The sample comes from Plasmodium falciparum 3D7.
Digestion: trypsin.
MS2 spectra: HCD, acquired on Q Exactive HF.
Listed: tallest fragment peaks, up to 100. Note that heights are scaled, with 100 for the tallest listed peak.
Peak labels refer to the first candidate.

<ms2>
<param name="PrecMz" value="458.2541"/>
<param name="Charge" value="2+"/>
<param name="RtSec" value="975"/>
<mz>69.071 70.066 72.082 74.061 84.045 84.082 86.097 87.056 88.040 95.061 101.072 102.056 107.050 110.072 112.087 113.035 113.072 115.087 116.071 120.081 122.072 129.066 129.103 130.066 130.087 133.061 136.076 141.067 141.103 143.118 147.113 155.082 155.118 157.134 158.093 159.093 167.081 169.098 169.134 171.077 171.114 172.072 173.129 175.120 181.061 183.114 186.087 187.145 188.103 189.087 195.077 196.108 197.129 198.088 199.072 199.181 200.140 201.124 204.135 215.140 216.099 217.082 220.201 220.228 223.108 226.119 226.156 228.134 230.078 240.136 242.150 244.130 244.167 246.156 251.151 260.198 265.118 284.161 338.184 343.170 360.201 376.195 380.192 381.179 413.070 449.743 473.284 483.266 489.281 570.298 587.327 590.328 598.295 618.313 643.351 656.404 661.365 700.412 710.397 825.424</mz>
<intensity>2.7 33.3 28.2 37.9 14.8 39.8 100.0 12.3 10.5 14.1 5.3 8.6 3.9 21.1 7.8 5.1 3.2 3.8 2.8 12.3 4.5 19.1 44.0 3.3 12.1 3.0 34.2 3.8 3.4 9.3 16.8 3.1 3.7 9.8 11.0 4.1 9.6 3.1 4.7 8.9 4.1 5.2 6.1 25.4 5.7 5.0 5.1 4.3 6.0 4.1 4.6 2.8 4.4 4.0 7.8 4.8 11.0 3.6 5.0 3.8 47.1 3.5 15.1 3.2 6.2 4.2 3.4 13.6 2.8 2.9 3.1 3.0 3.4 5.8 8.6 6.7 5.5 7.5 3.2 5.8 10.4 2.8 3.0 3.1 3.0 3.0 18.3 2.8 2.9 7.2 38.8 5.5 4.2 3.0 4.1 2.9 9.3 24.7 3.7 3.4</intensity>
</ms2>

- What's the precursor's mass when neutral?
  Taking the proton mass 1.00728 off the m/z and then multiplying by 2 gives 914.494 Da.

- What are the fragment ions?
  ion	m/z
y1 +R	175.120
y2 +A	246.156
y3 +N	360.201
y4 +L	473.284
y5 +N	587.327
y6 +I	700.412
b2 +TN	216.099
y1-NH3	158.093
y3-NH3	343.170
y5-NH3	570.298
b2-H2O	198.088
b2-NH3	199.072
a1	74.061
a2	188.103
p-NH3²⁺	449.743
Imm-L/I	86.097
Imm-N	87.056
Imm-R-NH3	112.087

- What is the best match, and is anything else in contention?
  TNINLNAR
P(correct): 99%
Lower-ranked matches: none

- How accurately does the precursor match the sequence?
  By calculation the m/z is 458.2540, which means an error of +0.3 ppm.

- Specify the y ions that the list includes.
  y1, y2, y3, y4, y5 and y6.